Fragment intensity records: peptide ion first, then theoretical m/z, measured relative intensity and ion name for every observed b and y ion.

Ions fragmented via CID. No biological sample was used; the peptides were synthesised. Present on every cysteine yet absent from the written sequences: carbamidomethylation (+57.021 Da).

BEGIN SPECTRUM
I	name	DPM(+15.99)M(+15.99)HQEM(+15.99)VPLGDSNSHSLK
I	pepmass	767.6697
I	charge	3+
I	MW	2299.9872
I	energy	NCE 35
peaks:
347.2289, 6 [y3];
360.1224, 2 [b3];
451.1626, 8 [b7++];
472.7253, 4 [y9++];
484.2878, 14 [y4];
507.1578, 8 [b4];
524.6803, 29 [b8++];
529.2673, 8 [y10++];
571.3198, 6 [y5];
574.2145, 41 [b9++];
577.7936, 100 [y11++];
622.7408, 16 [b10++];
627.3279, 20 [y12++];
644.2167, 16 [b5];
679.2829, 27 [b11++];
685.3628, 27 [y6];
700.8456, 12 [y13++];
707.7936, 39 [b12++];
772.3948, 4 [y7];
808.8231, 2 [b14++];
829.3961, 4 [y15++];
887.4218, 14 [y8];
897.9256, 4 [y16++];
901.3179, 10 [b7];
909.3606, 4 [b16++];
944.4432, 41 [y9];
971.4433, 14 [y17++];
977.8900, 10 [b17++];
1021.4061, 8 [b18++];
1048.3533, 6 [b8];
1057.5272, 10 [y10];
1077.9481, 10 [b19++];
1093.4874, 4 [y19++];
1147.4216, 33 [b9];
1154.5801, 51 [y11];
1253.6484, 4 [y12]
END SPECTRUM

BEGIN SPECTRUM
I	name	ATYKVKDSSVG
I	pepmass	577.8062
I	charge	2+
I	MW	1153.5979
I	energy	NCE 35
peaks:
173.0921, 8 [b2];
175.1077, 7 [y2];
262.1397, 2 [y3];
296.6505, 2 [y6++];
336.1554, 2 [b3];
346.1847, 4 [y7++];
349.1718, 13 [y4];
403.7240, 3 [b7++];
410.2322, 9 [y8++];
447.2400, 9 [b8++];
464.2504, 24 [b4];
490.7560, 13 [b9++];
491.7638, 87 [y9++];
540.2902, 48 [b10++];
542.2877, 28 [y10++];
563.3188, 51 [b5];
592.2937, 40 [y6];
691.3621, 100 [y7];
806.4407, 29 [b7];
819.4570, 34 [y8];
893.4727, 12 [b8];
980.5048, 13 [b9];
982.5204, 17 [y9]
END SPECTRUM

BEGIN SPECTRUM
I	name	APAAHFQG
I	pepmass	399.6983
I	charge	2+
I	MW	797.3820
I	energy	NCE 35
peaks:
169.0972, 12 [b2];
204.0979, 3 [y2];
240.1343, 3 [b3];
280.1348, 1 [y5++];
298.1530, 1 [b6++];
311.1714, 2 [b4];
315.6534, 5 [y6++];
351.1663, 8 [y3];
362.1823, 69 [b7++];
364.1797, 100 [y7++];
448.2303, 7 [b5];
488.2252, 2 [y4];
559.2623, 6 [y5];
595.2987, 5 [b6];
630.2994, 39 [y6];
727.3522, 4 [y7]
END SPECTRUM

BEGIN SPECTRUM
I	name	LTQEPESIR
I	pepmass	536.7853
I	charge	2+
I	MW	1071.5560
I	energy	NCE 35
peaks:
175.1190, 3 [y1];
215.1390, 10 [b2];
288.2030, 3 [y2];
301.1689, 19 [y5++];
343.1976, 6 [b3];
375.2350, 7 [y3];
429.7194, 62 [y7++];
472.2402, 42 [b4];
480.2433, 23 [y8++];
504.2776, 2 [y4];
601.3304, 100 [y5];
698.3356, 2 [b6];
730.3730, 45 [y6];
858.4316, 41 [y7];
898.4517, 3 [b8];
959.4792, 2 [y8]
END SPECTRUM

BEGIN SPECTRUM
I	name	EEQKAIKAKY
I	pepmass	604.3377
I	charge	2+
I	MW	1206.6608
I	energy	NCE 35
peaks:
310.1761, 9 [y2];
381.2133, 11 [y3];
387.1510, 4 [b3];
475.2951, 15 [y8++];
509.3082, 17 [y4];
513.8007, 100 [b9++];
515.2460, 4 [b4];
539.8164, 7 [y9++];
586.2831, 24 [b5];
622.3923, 9 [y5];
693.4294, 17 [y6];
699.3672, 9 [b6];
821.5244, 9 [y7];
827.4622, 4 [b7];
898.4993, 11 [b8]
END SPECTRUM

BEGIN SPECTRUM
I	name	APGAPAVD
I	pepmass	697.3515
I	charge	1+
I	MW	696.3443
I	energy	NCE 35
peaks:
226.1186, 3 [b3];
233.1132, 5 [y2];
297.1557, 8 [b4];
304.1503, 1 [y3];
394.2085, 9 [b5];
401.2031, 100 [y4];
465.2456, 17 [b6];
472.2402, 4 [y5];
529.2617, 3 [y6];
564.3140, 93 [b7];
626.3144, 8 [y7]
END SPECTRUM

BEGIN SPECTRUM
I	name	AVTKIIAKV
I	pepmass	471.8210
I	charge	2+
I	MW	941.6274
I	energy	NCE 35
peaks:
171.1128, 29 [b2];
200.6314, 21 [b4++];
246.1812, 24 [y2];
257.1734, 8 [b5++];
272.1605, 10 [b3];
313.7154, 5 [b6++];
317.2183, 22 [y3];
336.2444, 2 [y6++];
386.7682, 100 [y7++];
400.2554, 6 [b4];
413.2815, 21 [b8++];
430.3024, 21 [y4];
436.3024, 14 [y8++];
513.3395, 19 [b5];
543.3865, 41 [y5];
626.4236, 40 [b6];
671.4814, 19 [y6];
697.4607, 78 [b7];
772.5291, 76 [y7];
825.5557, 13 [b8]
END SPECTRUM

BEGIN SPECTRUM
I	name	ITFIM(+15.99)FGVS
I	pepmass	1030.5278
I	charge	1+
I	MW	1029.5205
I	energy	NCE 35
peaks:
556.2436, 5 [y5];
622.3269, 7 [b5];
669.3276, 1 [y6];
769.3953, 12 [b6];
816.3961, 4 [y7];
826.4167, 9 [b7];
917.4437, 10 [y8];
925.4852, 100 [b8]
END SPECTRUM